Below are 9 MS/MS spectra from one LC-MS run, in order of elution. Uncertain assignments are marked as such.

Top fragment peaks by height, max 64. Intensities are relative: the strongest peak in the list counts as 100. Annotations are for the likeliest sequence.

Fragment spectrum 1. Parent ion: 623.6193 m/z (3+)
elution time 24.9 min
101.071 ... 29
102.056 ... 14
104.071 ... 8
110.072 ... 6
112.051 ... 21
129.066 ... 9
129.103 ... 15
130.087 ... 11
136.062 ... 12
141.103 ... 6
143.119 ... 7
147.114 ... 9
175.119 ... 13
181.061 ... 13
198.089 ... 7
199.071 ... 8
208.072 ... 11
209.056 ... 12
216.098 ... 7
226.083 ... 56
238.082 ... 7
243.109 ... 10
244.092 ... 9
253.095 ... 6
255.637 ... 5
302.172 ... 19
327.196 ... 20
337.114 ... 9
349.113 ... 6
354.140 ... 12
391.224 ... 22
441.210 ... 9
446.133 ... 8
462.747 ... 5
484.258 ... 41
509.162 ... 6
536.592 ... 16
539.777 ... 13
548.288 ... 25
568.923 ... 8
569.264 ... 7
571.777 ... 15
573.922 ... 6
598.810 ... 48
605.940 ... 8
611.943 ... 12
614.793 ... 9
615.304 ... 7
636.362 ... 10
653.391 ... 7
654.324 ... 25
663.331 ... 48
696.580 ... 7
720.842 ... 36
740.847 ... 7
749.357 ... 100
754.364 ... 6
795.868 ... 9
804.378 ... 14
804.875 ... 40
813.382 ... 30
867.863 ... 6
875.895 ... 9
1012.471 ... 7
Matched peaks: 101.071 (immonium Q) | 102.056 (a1) | 175.119 (y1) | 216.098 (a2) | 226.083 (b2-H2O) | 243.109 (internal NQ) | 244.092 (b2) | 327.196 (y5++) | 354.140 (b3-H2O) | 391.224 (y6++) | 484.258 (y8++) | 539.777 (y9-NH3++) | 548.288 (y9++) | 598.810 (y10++) | 636.362 (y5-NH3) | 653.391 (y5) | 654.324 (y11-H2O++) | 663.331 (y11++) | 720.842 (y12++) | 740.847 (y13-NH3++) | 749.357 (y13++) | 804.378 (y14-H2O++) | 804.875 (y14-NH3++) | 813.382 (y14++)
Potential peptides:
1) ENQGDETQGQ[Deamidated]QPPQRR (leaning, 75%)
2) ENQGDETQGQQ[Deamidated]PPQRR (doubtful, 15%)
Taxon: Homo sapiens

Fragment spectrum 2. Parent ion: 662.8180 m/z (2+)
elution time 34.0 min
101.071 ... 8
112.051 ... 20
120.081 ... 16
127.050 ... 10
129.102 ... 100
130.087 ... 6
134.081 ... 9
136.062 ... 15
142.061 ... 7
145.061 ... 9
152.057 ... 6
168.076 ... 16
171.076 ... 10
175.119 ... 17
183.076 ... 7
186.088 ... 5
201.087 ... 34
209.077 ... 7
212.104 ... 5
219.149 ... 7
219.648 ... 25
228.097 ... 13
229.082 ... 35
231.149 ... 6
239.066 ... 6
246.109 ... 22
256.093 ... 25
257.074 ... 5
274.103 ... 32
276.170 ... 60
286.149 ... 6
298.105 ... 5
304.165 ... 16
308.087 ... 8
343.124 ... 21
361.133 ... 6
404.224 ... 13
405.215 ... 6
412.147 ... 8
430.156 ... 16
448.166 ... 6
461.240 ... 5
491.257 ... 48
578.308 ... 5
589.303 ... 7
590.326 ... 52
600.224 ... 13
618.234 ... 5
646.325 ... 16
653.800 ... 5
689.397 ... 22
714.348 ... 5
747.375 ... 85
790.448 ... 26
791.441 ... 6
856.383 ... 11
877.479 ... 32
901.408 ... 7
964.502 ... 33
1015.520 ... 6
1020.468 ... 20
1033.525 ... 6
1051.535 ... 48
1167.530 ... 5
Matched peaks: 101.071 (immonium Q) | 145.061 (a1) | 175.119 (y1) | 246.109 (a2) | 256.093 (b2-H2O) | 274.103 (b2) | 286.149 (y2-NH3) | 343.124 (b3-H2O) | 361.133 (b3) | 404.224 (y3) | 430.156 (b4-H2O) | 448.166 (b4) | 491.257 (y4) | 590.326 (y5) | 618.234 (b6-H2O) | 689.397 (y6) | 790.448 (y7) | 877.479 (y8) | 964.502 (y9) | 1033.525 (y10-H2O) | 1051.535 (y10)
Potential peptides:
1) [Carbamidomethyl]-DTSSSTVVSTQR (tentative, 55%)
2) D[Carbamidomethyl]TSSSTVVSTQR (doubtful, 20%)
3) something else (doubtful, 25%)

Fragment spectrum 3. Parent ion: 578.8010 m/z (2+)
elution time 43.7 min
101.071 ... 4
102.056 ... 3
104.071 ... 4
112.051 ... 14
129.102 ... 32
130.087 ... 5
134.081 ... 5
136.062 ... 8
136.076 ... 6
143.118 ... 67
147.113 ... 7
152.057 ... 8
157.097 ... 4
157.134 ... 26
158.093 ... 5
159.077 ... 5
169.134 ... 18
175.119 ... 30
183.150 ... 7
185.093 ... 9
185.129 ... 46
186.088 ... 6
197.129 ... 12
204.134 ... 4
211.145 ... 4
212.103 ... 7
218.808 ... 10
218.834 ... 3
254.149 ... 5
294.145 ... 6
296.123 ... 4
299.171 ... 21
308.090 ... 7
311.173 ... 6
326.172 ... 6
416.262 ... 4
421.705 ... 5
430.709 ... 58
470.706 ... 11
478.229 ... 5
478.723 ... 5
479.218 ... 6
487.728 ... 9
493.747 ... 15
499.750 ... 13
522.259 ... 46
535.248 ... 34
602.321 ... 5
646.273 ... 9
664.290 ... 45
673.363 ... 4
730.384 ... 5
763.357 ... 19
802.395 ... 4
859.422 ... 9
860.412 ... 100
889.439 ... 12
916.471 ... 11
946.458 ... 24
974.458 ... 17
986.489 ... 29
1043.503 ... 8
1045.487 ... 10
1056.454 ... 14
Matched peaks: 101.071 (immonium Q) | 102.056 (immonium E) | 158.093 (y1-NH3) | 175.119 (y1) | 183.150 (a2) | 211.145 (b2) | 416.262 (y3) | 421.705 (y6-NH3++) | 522.259 (y8++) | 602.321 (y4) | 730.384 (y5) | 859.422 (y6) | 946.458 (y7) | 1043.503 (y8)
Potential peptides:
1) IPSEQE[Carbamidomethyl]QLR (leaning, 70%)
2) something else (doubtful, 30%)

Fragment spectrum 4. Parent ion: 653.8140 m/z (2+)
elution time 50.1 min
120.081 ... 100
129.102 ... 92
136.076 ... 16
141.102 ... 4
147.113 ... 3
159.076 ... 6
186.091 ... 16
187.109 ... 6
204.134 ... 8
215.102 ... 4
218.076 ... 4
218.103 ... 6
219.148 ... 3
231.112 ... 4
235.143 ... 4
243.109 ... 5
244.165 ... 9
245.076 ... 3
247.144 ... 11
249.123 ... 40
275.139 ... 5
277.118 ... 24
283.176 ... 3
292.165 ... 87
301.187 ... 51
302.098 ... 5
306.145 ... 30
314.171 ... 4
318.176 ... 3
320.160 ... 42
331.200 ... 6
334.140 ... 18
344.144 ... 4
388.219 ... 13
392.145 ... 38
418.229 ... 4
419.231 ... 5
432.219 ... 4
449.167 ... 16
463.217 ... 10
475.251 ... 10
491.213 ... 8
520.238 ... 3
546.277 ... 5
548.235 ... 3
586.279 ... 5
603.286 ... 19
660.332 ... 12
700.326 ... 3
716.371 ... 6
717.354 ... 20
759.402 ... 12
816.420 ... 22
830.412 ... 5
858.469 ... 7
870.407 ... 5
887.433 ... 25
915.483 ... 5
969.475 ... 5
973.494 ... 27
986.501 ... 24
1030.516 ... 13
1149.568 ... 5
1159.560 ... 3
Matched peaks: 120.081 (immonium F) | 187.109 (y1-NH3) | 204.134 (y1) | 249.123 (a2) | 277.118 (b2) | 283.176 (y2-H2O) | 301.187 (y2) | 314.171 (internal DVV) | 344.144 (internal EDV) | 388.219 (y3) | 392.145 (b3) | 463.217 (a4) | 475.251 (y4) | 491.213 (b4) | 586.279 (y5-NH3) | 700.326 (y6-NH3) | 717.354 (y6) | 816.420 (y7) | 915.483 (y8) | 1030.516 (y9) | 1159.560 (y10)
Potential peptides:
1) FEDVVNQSSPK[Carbamidomethyl] (tentative, 40%)
2) something else (tentative, 60%)

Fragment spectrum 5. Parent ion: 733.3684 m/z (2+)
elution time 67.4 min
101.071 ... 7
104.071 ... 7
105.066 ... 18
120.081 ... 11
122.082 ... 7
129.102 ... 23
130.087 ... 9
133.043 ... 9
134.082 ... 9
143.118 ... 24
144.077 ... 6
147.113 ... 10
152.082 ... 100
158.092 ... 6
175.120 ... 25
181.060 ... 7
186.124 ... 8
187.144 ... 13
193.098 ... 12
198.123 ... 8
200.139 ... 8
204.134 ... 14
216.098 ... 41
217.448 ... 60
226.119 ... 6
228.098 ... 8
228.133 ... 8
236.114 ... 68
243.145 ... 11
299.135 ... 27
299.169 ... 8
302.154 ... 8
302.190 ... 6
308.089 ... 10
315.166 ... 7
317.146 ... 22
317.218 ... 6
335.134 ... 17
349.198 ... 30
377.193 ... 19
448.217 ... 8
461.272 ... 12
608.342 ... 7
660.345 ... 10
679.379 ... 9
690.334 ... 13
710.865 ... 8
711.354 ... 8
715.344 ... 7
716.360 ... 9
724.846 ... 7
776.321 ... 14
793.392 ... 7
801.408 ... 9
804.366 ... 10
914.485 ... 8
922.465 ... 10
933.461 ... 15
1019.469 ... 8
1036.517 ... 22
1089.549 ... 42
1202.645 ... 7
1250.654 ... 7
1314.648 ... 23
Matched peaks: none
Potential peptides: unassigned

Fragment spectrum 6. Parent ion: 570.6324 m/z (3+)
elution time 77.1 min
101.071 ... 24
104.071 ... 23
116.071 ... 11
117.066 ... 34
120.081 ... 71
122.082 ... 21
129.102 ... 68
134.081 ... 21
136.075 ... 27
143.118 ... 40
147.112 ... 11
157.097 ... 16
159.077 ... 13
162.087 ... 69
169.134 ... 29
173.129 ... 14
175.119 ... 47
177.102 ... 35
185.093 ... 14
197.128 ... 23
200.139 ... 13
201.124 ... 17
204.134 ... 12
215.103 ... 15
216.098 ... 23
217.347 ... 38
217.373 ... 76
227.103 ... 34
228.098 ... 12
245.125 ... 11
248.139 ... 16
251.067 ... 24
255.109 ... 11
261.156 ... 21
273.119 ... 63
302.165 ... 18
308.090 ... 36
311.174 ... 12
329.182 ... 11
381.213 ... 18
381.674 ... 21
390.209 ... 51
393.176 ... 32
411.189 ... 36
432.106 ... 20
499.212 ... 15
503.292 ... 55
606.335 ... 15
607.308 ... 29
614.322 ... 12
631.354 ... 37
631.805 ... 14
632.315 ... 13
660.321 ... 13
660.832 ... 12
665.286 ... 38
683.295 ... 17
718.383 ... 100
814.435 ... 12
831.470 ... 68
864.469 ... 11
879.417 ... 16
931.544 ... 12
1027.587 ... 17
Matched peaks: 101.071 (immonium Q) | 117.066 (a1) | 175.119 (y1) | 245.125 (a2) | 255.109 (b2-H2O) | 273.119 (b2) | 329.182 (internal LSQ) | 381.213 (internal PSPV) | 390.209 (y3) | 411.189 (internal PEPS) | 499.212 (b4) | 503.292 (y4) | 606.335 (y11++) | 607.308 (internal PEPSPV) | 614.322 (y5-NH3) | 631.354 (y5) | 665.286 (b6-H2O) | 683.295 (b6) | 718.383 (y6) | 814.435 (y7-NH3) | 831.470 (y7) | 879.417 (b8) | 1027.587 (y9)
Potential peptides:
1) [Carbamidomethyl]-SQPEPSPVLSQLSQR (leaning, 65%)
2) something else (doubtful, 35%)

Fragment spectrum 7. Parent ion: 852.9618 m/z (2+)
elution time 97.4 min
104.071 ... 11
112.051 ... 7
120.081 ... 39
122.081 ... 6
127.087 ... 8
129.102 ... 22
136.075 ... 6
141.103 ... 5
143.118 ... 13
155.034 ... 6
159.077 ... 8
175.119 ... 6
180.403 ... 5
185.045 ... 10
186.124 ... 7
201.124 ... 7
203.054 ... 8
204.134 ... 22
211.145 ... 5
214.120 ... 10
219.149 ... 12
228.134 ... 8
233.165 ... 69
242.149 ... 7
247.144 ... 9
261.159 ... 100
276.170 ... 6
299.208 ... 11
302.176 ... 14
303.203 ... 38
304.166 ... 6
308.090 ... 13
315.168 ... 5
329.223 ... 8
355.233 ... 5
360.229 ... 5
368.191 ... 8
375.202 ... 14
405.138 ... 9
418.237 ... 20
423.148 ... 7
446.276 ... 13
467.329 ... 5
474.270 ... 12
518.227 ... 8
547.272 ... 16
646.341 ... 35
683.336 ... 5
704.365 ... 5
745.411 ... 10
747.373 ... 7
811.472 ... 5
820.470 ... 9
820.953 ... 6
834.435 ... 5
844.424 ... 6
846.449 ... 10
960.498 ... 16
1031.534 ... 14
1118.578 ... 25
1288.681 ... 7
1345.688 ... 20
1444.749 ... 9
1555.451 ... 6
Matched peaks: none
Potential peptides: none found

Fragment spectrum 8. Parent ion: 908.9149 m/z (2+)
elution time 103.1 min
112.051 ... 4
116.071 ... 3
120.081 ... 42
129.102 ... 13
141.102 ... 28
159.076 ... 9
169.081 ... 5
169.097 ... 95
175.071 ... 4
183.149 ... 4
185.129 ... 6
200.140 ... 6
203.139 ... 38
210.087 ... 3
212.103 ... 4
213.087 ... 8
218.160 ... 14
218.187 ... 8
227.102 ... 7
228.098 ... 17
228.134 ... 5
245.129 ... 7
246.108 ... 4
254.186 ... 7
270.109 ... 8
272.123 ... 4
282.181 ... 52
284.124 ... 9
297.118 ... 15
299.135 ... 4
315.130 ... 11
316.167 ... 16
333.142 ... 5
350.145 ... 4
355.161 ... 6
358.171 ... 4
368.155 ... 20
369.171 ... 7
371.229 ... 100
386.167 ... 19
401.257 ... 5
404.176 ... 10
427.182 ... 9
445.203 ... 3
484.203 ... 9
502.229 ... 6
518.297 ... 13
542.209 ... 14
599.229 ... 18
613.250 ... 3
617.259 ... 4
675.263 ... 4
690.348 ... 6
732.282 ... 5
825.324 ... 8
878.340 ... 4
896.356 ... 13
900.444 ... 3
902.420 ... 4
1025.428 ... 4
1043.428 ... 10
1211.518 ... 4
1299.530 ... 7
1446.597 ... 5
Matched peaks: 120.081 (immonium F) | 175.071 (b2) | 185.129 (y2-H2O) | 203.139 (y2) | 228.098 (b3-H2O) | 246.108 (b3) | 282.181 (internal PAL) | 284.124 (internal APD) | 315.130 (b4-H2O) | 316.167 (internal AFP) | 333.142 (b4) | 355.161 (internal PE[Carbamidomethyl]A) | 371.229 (y4) | 386.167 (b5-H2O) | 404.176 (b5) | 427.182 (internal PDVD) | 502.229 (internal PE[Carbamidomethyl]AF) | 518.297 (y5) | 542.209 (internal PDVDD) | 1299.530 (b13) | 1446.597 (b14)
Potential peptides:
1) SSASAPDVDDPE[Carbamidomethyl]AFPALA (doubtful, 15%)
2) SSASAPDVD[Carbamidomethyl]DPEAFPALA (doubtful, 10%)
3) SSASAPDVDD[Carbamidomethyl]PEAFPALA (doubtful, 10%)
4) something else (leaning, 65%)

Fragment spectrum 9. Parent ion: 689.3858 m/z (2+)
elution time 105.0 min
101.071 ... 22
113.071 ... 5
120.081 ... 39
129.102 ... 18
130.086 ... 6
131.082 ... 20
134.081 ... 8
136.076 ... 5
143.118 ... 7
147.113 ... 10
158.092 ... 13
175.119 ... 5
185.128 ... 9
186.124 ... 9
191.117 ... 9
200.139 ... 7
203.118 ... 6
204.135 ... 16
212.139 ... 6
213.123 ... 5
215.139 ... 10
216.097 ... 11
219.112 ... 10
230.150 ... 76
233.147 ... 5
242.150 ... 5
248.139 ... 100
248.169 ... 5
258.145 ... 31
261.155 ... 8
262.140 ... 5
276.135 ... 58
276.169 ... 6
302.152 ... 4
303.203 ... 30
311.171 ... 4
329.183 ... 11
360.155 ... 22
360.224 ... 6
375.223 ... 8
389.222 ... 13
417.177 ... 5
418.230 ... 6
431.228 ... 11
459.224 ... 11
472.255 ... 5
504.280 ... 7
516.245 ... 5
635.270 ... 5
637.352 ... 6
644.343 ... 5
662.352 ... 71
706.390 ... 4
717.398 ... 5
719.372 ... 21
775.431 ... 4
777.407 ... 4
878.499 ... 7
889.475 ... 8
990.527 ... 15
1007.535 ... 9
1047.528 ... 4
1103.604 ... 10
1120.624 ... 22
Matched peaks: 101.071 (immonium Q) | 129.102 (y1-H2O) | 130.086 (y1-NH3) | 131.082 (a1) | 136.076 (immonium Y) | 147.113 (y1) | 230.150 (a2) | 258.145 (b2) | 262.140 (y2) | 375.223 (y3) | 504.280 (internal LQYV) | 637.352 (y5) | 878.499 (y7) | 1007.535 (y8) | 1103.604 (y9-NH3) | 1120.624 (y9)
Potential peptides:
1) [Carbamidomethyl]-TVLELQYVLDK (tentative, 45%)
2) something else (tentative, 55%)

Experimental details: The sample originates from Homo sapiens. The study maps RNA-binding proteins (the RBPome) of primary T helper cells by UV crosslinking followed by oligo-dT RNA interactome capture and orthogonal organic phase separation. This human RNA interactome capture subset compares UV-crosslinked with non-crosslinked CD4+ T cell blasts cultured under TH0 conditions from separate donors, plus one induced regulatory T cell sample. The peptides result from digestion with trypsin. Fragmentation: HCD; instrument: Q Exactive HF.